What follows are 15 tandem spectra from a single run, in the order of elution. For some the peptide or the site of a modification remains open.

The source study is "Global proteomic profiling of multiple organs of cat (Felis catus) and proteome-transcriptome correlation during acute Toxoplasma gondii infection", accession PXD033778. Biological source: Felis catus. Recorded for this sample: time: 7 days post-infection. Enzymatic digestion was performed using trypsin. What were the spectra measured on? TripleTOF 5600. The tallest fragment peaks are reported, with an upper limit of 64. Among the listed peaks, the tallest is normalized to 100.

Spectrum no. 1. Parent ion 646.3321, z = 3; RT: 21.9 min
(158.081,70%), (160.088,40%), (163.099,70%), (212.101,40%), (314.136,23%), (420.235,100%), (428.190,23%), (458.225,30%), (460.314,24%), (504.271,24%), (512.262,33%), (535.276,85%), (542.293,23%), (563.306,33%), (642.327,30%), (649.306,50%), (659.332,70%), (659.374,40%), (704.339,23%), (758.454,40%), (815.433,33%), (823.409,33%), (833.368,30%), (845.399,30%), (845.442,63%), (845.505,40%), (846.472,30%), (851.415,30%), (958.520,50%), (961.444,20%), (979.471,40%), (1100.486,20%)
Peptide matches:
* (itraq8)-DDNTTQISVSPNVSR (prob. 0.90)
Share of listed intensity explained: 47%; Taxon: Felis catus
What each peak is:
y6	659.332
y8	845.442
y9	958.520
b1	420.235
b2	535.276
b3	649.306
b5	851.415
b6	979.471
y4-NH3	458.225
y6-NH3	642.327
b6-H2O	961.444
a5	823.409

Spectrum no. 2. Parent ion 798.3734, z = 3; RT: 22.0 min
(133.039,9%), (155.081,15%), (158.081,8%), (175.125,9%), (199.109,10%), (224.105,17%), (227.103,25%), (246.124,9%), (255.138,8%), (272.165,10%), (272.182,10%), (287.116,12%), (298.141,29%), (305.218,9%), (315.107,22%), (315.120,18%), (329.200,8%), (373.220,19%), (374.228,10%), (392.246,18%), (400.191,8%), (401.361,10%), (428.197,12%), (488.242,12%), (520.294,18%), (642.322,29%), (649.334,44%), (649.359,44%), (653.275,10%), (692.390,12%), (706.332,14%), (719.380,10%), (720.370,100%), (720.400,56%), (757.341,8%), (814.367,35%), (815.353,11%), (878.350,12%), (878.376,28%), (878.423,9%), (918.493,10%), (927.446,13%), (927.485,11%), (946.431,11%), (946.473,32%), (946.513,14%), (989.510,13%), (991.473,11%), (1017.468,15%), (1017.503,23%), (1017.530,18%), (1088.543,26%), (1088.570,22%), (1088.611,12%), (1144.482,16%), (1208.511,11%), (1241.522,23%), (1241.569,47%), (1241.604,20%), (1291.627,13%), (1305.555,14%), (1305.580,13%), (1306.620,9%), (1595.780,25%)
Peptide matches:
* (itraq8)-SQEAPEAAPGC(cam)IGDM(ox)ADTPR (prob. 0.99)
Share of listed intensity explained: 41%; Taxon: Felis catus
What each peak is:
y2	272.165
y3	373.220
y4	488.242
y6	706.332
y8	878.376
y11	1208.511
y12	1305.555
y12(2+)	653.275
b1	392.246
b2	520.294
b3	649.334
b4	720.370
b6	946.473
b7	1017.503
b8	1088.543
y7-CH4SO	757.341
y8-CH4SO	814.367
y9-CH4SO	927.446
a7	989.510
int(PGC(cam))	315.107
int(PGC(cam)I)	428.197

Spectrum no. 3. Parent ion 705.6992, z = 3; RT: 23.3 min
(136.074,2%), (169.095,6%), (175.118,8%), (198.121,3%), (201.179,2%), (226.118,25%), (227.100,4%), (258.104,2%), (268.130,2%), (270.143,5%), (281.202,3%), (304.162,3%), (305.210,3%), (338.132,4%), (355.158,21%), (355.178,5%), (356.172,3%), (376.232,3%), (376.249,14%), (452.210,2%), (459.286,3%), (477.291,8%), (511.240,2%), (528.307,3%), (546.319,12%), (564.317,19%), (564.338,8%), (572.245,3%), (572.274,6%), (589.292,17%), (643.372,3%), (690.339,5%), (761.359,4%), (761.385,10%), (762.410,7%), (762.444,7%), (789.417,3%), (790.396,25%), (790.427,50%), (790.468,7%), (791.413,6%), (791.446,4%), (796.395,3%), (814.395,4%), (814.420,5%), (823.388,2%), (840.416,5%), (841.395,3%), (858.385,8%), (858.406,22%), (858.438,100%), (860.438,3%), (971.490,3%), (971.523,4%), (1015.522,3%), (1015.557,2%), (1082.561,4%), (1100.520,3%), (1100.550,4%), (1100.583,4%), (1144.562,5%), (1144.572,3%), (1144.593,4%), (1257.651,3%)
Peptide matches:
* (itraq8)-ATSPEPQELPATPSTER (prob. 0.99)
Share of listed intensity explained: 64%; Taxon: Felis catus
What each peak is:
y1	175.118
y2	304.162
y5	589.292
y6	690.339
y7	761.385
y8	858.438
y9	971.523
y10	1100.550
b1	376.249
b2	477.291
b3	564.338
b5	790.427
b7	1015.522
b8	1144.572
b9	1257.651
y5-NH3	572.274
y8-H2O	840.416
y8-NH3	841.395
y10-H2O	1082.561
b2-H2O	459.286
b3-H2O	546.319
b4-H2O	643.372
int(PA)	169.095
int(PQ)	226.118
int(PE)	227.100
int(PAT)	270.143
int(EPQ)	355.158
int(PEPQ)	452.210
intact tag	305.210

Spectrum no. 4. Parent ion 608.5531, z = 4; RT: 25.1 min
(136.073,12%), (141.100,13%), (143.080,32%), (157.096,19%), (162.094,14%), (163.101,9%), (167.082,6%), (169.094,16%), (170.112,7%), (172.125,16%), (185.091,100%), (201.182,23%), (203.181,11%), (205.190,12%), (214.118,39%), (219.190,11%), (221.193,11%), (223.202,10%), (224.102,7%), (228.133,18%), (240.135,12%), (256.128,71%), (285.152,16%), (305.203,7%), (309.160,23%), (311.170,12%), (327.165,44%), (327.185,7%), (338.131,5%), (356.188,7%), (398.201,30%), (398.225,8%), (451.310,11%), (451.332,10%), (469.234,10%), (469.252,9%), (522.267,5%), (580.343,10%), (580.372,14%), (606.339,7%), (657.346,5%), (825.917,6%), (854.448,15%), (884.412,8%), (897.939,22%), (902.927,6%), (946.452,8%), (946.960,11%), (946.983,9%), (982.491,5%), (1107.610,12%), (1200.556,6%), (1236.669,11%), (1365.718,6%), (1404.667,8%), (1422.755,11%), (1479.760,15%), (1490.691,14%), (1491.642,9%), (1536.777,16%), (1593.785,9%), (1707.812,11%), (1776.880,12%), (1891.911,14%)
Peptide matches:
* (ac)-AAAAAAAPSGGGGGGEEERLEEK(itraq8) (prob. 0.99)
Share of listed intensity explained: 67%; Taxon: Felis catus
What each peak is:
y1	451.310
y6	1107.610
y7	1236.669
y8	1365.718
y9	1422.755
y10	1479.760
y11	1536.777
y12	1593.785
y13(2+)	825.917
y14	1707.812
y15(2+)	897.939
y16	1891.911
y16(2+)	946.452
b2	185.091
b3	256.128
b4	327.165
b5	398.201
b6	469.234
y15-H2O	1776.880
b2-H2O	167.082
b4-H2O	309.160
b7-H2O	522.267
a2	157.096
a3	228.133
int(AP-CO)	141.100
int(AA)	143.080
int(AP)	169.094
int(AAA)	214.118
int(AAP)	240.135
int(AAAA)	285.152
int(AAAP)	311.170
y16(2+) iso1	946.960

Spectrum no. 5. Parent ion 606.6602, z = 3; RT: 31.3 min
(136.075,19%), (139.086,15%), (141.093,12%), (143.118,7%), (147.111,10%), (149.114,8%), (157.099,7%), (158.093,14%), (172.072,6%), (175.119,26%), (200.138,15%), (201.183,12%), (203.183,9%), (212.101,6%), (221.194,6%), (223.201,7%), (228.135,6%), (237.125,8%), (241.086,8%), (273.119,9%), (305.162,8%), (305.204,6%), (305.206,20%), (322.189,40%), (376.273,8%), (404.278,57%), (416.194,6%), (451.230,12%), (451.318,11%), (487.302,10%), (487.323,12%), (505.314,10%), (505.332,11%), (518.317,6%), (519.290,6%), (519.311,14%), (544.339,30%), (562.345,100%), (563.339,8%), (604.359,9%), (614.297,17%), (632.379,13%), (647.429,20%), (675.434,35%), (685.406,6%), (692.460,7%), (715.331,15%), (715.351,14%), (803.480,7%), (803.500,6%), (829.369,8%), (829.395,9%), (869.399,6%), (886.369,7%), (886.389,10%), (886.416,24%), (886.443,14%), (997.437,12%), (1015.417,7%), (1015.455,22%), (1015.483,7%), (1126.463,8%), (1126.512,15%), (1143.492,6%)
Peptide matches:
* (itraq8)-VTGLQEGNTYEFR (prob. 0.99)
Share of listed intensity explained: 57%; Taxon: Felis catus
What each peak is:
y1	175.119
y2	322.189
y3	451.230
y4	614.297
y5	715.351
y6	829.395
y7	886.416
y8	1015.455
y9	1143.492
b1	404.278
b2	505.332
b3	562.345
b4	675.434
b5	803.500
y1-NH3	158.093
y2-NH3	305.162
y7-NH3	869.399
y8-H2O	997.437
y9-NH3	1126.463
b2-H2O	487.323
b3-H2O	544.339
int(GN)	172.072
int(GNT)	273.119
imm(Y)	136.075

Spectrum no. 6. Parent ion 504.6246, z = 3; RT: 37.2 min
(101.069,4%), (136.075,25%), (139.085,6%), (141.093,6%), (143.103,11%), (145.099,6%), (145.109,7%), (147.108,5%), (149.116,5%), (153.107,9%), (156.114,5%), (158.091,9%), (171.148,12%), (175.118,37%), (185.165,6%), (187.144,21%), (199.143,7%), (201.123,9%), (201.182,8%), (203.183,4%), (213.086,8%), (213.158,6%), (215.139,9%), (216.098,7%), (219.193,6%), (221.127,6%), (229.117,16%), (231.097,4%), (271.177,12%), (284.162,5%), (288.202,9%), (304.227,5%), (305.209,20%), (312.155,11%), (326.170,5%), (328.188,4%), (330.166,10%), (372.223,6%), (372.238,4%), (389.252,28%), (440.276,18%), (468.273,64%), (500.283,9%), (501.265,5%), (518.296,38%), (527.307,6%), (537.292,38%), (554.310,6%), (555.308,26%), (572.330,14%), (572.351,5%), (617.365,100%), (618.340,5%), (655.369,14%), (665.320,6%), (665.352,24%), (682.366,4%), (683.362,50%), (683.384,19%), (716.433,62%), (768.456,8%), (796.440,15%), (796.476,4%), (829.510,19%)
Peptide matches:
* (itraq8)-YSQLVVETIR (prob. 0.99)
Share of listed intensity explained: 82%; Taxon: Felis catus
What each peak is:
y1	175.118
y2	288.202
y3	389.252
y4	518.296
y5	617.365
y6	716.433
y7	829.510
b1	468.273
b2	555.308
b3	683.362
b4	796.440
y1-NH3	158.091
y2-NH3	271.177
y3-NH3	372.223
y4-H2O	500.283
y4-NH3	501.265
b2-H2O	537.292
b3-H2O	665.352
a1	440.276
a2	527.307
a3	655.369
a4	768.456
int(VV-CO)	171.148
int(LV-CO)	185.165
int(TI-CO)	187.144
int(VV)	199.143
int(VE-CO)	201.123
int(ET-H2O)	213.086
int(LV)	213.158
int(TI)	215.139
int(SQ)	216.098
int(VE)	229.117
int(ET)	231.097
int(VET-H2O)	312.155
int(VVE)	328.188
int(VET)	330.166
imm(Q)	101.069
imm(Y)	136.075
intact tag	305.209

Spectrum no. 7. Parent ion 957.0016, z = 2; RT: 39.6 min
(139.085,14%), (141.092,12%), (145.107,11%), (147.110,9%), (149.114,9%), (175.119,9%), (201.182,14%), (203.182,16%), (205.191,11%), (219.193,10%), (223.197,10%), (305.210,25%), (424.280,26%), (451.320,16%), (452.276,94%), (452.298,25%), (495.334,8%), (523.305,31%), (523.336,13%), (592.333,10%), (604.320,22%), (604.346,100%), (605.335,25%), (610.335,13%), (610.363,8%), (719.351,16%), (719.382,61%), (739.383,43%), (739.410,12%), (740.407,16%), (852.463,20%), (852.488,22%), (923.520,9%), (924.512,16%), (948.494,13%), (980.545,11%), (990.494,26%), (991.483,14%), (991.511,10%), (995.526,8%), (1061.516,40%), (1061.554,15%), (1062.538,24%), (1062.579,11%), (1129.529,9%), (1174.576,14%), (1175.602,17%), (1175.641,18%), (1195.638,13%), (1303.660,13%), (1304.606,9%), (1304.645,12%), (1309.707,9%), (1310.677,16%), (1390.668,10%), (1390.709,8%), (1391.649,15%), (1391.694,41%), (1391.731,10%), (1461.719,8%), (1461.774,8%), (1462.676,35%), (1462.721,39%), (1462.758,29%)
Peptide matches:
* (itraq8)-FASEIAGVDDLGTTGR (prob. 0.99)
Share of listed intensity explained: 41%; Taxon: Felis catus
What each peak is:
y1	175.119
y6	604.346
y7	719.382
y10	990.494
y11	1061.516
y13	1303.660
y14	1390.668
y15	1461.719
b1	452.276
b3	610.363
b4	739.383
b5	852.488
b6	923.520
b7	980.545
b3-H2O	592.333
b12-H2O	1461.774
a1	424.280
a2	495.334
precursor-NH3(2+)	948.494

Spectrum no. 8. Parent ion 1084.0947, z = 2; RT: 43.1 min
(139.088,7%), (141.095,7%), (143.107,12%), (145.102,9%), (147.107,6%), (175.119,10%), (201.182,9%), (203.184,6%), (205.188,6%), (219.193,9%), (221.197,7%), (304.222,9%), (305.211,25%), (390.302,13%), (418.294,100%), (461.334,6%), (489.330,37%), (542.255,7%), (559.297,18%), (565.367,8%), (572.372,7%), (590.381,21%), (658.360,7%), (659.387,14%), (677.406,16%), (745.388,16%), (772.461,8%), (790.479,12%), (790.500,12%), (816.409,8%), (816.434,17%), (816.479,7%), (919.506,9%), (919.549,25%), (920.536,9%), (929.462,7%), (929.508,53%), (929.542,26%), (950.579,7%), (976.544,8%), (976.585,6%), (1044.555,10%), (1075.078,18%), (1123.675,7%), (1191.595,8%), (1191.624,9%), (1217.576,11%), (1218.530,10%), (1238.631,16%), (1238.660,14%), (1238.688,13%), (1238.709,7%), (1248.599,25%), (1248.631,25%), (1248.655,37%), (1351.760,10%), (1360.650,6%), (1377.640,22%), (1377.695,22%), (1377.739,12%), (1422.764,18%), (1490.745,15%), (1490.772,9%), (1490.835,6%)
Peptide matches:
* (itraq8)-LATSLEGFDIASVQQQR (prob. 0.99)
Share of listed intensity explained: 57%; Taxon: Felis catus
What each peak is:
y1	175.119
y4	559.297
y5	658.360
y6	745.388
y7	816.434
y8	929.508
y9	1044.555
y10	1191.624
y11	1248.631
y12	1377.695
y13	1490.772
b1	418.294
b2	489.330
b3	590.381
b4	677.406
b5	790.500
b6	919.549
b7	976.544
b9	1238.660
b10	1351.760
b11	1422.764
y12-NH3	1360.650
b3-H2O	572.372
a1	390.302
a2	461.334
precursor-H2O(2+)	1075.078
intact tag	305.211

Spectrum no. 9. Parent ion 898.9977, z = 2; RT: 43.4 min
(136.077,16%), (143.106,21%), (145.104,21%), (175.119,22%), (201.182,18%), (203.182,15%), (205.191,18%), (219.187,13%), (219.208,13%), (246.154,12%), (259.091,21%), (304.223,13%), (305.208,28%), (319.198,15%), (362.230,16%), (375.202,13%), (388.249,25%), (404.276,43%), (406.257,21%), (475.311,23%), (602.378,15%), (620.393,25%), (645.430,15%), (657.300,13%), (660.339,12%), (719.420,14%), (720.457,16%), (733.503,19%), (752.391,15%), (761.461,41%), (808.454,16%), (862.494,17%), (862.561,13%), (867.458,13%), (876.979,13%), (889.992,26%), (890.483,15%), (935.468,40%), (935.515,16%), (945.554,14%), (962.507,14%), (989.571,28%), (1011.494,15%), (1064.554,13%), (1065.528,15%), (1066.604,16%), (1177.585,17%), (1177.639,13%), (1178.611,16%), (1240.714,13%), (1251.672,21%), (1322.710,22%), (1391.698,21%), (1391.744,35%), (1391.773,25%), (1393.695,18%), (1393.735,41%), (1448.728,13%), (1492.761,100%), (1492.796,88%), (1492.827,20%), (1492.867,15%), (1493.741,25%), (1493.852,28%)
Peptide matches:
* (itraq8)-TTLLEGFAGVEEAR (prob. 0.90)
Share of listed intensity explained: 18%; Taxon: Felis catus
What each peak is:
y1	175.119
y2	246.154
y3	375.202
y6	660.339
y9	935.468
y11	1177.585
y13	1391.698
b1	406.257
b3	620.393
b7	1066.604
b3-H2O	602.378
precursor-H2O(2+)	889.992
precursor-NH3(2+)	890.483

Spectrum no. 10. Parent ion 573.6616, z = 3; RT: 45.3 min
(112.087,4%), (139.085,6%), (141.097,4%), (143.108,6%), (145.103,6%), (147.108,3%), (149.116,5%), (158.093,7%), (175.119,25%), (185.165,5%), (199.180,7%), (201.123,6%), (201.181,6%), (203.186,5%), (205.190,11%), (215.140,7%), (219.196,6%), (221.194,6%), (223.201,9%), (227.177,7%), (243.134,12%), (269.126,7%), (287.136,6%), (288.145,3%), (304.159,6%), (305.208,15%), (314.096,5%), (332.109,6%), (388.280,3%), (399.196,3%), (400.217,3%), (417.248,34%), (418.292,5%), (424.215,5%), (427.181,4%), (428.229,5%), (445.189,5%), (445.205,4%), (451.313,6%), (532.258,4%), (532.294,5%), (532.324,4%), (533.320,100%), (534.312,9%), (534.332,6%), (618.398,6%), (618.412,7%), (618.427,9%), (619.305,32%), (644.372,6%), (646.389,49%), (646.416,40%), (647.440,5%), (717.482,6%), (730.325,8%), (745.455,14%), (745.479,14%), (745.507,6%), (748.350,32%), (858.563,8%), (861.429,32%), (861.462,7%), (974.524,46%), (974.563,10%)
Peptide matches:
* (itraq8)-EVVIIQTSLEQR (prob. 0.80)
What each peak is:
y1	175.119
y7	861.429
y8	974.524
b2	533.320
b4	745.479
b5	858.563
y1-NH3	158.093
a4	717.482
imm(R-NH3)	112.087

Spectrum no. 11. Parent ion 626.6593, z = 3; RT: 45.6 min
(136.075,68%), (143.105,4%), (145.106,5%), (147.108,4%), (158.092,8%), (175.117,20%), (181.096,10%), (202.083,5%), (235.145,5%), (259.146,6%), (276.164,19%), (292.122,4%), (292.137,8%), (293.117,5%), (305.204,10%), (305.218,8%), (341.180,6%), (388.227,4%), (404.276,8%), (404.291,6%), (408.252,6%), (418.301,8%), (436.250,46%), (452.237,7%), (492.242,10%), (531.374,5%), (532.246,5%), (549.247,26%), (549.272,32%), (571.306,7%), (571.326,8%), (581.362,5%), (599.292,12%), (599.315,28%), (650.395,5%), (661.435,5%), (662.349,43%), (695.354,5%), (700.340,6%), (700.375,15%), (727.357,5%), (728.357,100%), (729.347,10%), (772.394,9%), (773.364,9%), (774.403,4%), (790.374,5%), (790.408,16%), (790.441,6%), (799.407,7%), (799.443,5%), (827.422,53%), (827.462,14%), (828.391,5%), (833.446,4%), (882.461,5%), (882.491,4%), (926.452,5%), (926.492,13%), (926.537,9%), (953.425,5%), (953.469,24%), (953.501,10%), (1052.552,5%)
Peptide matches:
* (itraq8)-VYTVDYLSNMVGGR (prob. 0.90)
Share of listed intensity explained: 15%; Taxon: Felis catus
What each peak is:
y1	175.117
y4	388.227
b1	404.276
b5	882.491
y1-NH3	158.092
y13-NH3(2+)	729.347
imm(Y)	136.075

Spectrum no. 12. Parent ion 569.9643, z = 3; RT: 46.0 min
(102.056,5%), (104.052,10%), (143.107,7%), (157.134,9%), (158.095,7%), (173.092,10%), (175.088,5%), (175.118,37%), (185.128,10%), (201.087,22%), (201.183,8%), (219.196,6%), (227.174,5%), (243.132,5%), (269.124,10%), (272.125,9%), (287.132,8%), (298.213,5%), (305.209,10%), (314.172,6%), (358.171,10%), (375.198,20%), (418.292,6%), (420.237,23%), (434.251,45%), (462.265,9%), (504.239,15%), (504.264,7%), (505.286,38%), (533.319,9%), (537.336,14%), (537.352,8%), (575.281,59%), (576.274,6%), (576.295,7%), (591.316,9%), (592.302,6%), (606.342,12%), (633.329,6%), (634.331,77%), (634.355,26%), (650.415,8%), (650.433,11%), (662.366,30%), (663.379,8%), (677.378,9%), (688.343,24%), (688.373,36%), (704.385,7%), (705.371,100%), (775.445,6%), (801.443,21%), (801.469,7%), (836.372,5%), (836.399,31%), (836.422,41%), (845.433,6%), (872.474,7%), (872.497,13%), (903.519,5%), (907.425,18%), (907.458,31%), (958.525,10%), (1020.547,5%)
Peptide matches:
* (itraq8)-EAEAMALLAEAER (prob. 0.99)
Share of listed intensity explained: 65%; Taxon: Felis catus
What each peak is:
y1	175.118
y3	375.198
y4	504.239
y5	575.281
y6	688.373
y7	801.443
y8	872.474
b1	434.251
b2	505.286
b3	634.331
b4	705.371
b5	836.422
b6	907.458
b7	1020.547
y1-NH3	158.095
y2-NH3	287.132
y3-NH3	358.171
a3	606.342
a4	677.378
int(AL-CO)	157.134
int(AE-CO)	173.092
int(AL)	185.128
int(AE)	201.087
int(LL)	227.174
int(AEA)	272.125
int(ALL)	298.213
int(LAE)	314.172
imm(E)	102.056
imm(M)	104.052
intact tag	305.209

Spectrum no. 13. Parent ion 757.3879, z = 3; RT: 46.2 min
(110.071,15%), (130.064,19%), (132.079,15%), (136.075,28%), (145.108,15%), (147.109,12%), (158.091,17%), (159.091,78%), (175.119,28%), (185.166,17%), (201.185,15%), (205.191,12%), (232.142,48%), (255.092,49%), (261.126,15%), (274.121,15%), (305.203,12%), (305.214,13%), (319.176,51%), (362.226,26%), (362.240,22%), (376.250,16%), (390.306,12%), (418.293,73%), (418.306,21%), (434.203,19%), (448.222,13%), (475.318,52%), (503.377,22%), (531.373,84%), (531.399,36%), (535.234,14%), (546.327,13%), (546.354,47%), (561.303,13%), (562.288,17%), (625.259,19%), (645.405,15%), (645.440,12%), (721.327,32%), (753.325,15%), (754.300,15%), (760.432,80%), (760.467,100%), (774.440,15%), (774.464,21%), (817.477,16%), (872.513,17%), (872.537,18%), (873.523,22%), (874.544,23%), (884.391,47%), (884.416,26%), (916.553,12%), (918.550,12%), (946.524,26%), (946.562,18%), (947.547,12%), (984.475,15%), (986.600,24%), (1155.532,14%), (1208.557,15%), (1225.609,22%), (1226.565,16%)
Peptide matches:
* (itraq8)-GIAVDWVAGNVYWTDSGR (prob. 0.99)
Share of listed intensity explained: 32%; Taxon: Felis catus
What each peak is:
y1	175.119
y2	232.142
y3	319.176
y4	434.203
y6	721.327
y7	884.391
b1	362.240
b2	475.318
b3	546.354
b6	946.524
y1-NH3	158.091
y11-NH3	1208.557
imm(Y)	136.075
imm(W)	159.091
intact tag	305.214

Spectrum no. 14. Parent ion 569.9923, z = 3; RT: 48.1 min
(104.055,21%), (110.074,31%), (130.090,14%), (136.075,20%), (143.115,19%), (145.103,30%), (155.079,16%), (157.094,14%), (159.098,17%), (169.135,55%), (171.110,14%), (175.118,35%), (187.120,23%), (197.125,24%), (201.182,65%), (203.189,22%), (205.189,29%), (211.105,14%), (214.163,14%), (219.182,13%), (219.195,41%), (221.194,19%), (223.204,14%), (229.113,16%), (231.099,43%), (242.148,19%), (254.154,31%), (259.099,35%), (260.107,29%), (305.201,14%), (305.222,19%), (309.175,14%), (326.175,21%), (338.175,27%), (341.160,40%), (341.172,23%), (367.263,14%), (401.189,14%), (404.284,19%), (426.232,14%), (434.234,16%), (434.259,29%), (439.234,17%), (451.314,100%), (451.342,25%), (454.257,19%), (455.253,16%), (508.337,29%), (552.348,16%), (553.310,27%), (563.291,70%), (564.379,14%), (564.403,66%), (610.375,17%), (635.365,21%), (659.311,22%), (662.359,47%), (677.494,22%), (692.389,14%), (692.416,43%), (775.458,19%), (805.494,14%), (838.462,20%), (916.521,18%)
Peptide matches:
* (itraq8)-EEVLQLGALIYR (prob. 0.99)
Share of listed intensity explained: 19%; Taxon: Felis catus
What each peak is:
y1	175.118
y6	692.416
y7	805.494
b1	434.259
b2	563.291
b3	662.359
b4	775.458
y3-NH3	434.234
y8-NH3	916.521
imm(Y)	136.075

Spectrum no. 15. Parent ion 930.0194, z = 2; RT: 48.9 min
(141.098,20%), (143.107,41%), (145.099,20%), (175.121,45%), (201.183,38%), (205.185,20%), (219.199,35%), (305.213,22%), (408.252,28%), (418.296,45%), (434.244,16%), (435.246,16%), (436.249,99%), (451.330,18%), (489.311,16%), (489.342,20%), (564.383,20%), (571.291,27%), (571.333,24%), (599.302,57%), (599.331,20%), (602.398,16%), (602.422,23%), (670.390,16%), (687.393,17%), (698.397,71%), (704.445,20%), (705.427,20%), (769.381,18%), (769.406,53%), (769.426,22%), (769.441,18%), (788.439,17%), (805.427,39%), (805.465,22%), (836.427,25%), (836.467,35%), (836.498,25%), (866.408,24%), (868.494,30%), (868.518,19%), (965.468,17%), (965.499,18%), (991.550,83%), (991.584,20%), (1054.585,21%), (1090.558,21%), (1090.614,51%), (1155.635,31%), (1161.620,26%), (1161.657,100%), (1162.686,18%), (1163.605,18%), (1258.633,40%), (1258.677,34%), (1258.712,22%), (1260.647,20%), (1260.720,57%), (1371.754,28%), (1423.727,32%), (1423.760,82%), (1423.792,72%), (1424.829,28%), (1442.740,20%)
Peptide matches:
* (itraq8)-MYVAVWTPYGVLR (prob. 0.99)
Share of listed intensity explained: 41%; Taxon: Felis catus
What each peak is:
y1	175.121
y7	805.465
y8	991.550
y9	1090.614
y10	1161.657
y11	1260.720
y12	1423.760
b1	436.249
b2	599.331
b3	698.397
b4	769.426
b5	868.494
b6	1054.585
b7	1155.635
y6-NH3	687.393
y7-NH3	788.439
a2	571.333
a3	670.390
intact tag	305.213